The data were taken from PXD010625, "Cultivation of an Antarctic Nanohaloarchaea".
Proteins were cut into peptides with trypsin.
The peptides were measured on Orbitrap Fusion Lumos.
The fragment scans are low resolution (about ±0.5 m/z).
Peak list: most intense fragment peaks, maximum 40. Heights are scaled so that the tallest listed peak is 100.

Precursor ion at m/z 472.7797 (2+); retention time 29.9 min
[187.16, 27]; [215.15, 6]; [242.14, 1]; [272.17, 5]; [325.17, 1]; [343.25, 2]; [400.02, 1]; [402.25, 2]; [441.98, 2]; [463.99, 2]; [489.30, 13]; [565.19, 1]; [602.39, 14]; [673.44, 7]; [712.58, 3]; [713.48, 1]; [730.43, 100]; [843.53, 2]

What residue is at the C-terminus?
That is arginine (R).

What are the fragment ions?
- y3, 402.25
- y4, 489.30
- y5, 602.39
- y6, 673.44
- y7, 730.43
- y8, 843.53
- b2, 215.15
- b4, 343.25
- y7-H2O, 712.58
- b4-H2O, 325.17
- a2, 187.16

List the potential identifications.
* TLGALSLNR (prob. 0.99)